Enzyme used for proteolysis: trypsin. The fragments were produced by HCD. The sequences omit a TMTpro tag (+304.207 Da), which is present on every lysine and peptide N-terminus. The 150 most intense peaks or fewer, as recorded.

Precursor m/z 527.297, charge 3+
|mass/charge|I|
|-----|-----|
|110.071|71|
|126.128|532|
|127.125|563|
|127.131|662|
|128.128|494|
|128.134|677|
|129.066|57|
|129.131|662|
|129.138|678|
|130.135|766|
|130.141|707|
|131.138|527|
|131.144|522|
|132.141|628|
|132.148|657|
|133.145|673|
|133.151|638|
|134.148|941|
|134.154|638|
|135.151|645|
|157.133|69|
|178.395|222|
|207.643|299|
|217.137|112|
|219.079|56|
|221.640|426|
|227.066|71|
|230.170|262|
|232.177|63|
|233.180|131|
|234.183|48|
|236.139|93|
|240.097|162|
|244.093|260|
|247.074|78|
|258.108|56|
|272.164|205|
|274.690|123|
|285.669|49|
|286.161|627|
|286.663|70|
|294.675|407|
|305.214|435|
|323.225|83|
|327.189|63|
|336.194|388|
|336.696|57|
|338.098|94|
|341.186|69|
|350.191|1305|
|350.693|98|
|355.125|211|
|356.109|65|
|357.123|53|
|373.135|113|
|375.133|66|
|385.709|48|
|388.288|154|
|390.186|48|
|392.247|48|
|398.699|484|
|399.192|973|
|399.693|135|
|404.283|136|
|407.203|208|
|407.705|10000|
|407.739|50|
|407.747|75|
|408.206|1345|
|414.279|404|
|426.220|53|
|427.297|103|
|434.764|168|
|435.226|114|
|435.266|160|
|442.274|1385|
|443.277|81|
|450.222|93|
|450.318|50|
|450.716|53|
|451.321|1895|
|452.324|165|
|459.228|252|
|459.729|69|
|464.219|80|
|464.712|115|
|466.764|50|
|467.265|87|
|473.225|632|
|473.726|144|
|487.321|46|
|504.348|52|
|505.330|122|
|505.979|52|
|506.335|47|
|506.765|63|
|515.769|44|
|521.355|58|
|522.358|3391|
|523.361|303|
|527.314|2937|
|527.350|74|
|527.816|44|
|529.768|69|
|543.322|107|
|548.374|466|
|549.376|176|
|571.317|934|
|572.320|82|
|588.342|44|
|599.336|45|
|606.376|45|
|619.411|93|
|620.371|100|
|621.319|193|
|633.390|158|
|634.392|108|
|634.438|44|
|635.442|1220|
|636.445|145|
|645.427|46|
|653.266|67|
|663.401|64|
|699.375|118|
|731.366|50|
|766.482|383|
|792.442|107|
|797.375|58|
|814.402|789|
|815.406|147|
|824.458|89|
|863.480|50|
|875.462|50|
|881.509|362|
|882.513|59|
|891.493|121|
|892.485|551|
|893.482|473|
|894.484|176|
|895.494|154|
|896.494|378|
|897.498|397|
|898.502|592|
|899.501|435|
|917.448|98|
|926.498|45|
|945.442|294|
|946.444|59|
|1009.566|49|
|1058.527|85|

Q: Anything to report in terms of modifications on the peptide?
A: No, none.

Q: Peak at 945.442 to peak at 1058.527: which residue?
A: That is a gap of 113.085, so it matches leucine or isoleucine (L/I) (residue mass 113.084).

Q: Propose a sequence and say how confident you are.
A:
#1 HEQDMLAK | 99%

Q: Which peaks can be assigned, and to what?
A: 451.321 y1 | 522.358 y2 | 635.442 y3 | 766.482 y4 | 881.509 y5 | 1009.566 y6 | 442.274 b1 | 221.640 b1^2 | 571.317 b2 | 286.161 b2^2 | 699.375 b3 | 350.191 b3^2 | 814.402 b4 | 407.705 b4^2 | 945.442 b5 | 473.225 b5^2 | 1058.527 b6 | 529.768 b6^2 | 504.348 y2-18 | 505.330 y2-17 | 341.186 b3-18^2 | 797.375 b4-17 | 398.699 b4-18^2 | 399.192 b4-17^2 | 464.219 b5-18^2 | 464.712 b5-17^2 | 414.279 a1 | 543.322 a2 | 917.448 a5 | 219.079 int DM-28 | 240.097 int EQ-18 | 244.093 int QD | 247.074 int DM | 258.108 int EQ | 355.125 int EQD-18 | 373.135 int EQD | 375.133 int QDM | 110.071 immonium H | 305.214 intact tag | 126.128 reporter ion | 127.125 reporter ion | 127.131 reporter ion | 128.128 reporter ion | 128.134 reporter ion | 129.131 reporter ion | 129.138 reporter ion | 130.135 reporter ion | 130.141 reporter ion | 131.138 reporter ion | 131.144 reporter ion | 132.141 reporter ion | 132.148 reporter ion | 133.145 reporter ion | 133.151 reporter ion | 134.148 reporter ion | 134.154 reporter ion | 135.151 reporter ion | 286.663 b2^2 M+1 | 350.693 b3^2 M+1 | 399.693 b4-17^2 M+1 | 408.206 b4^2 M+1 | 443.277 b1 M+1 | 452.324 y1 M+1 | 473.726 b5^2 M+1 | 506.335 y2-17 M+1 | 523.361 y2 M+1 | 572.320 b2 M+1 | 636.445 y3 M+1 | 815.406 b4 M+1 | 882.513 y5 M+1 | 946.444 b5 M+1

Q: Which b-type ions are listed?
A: b1, b2, b3, b4, b5 and b6.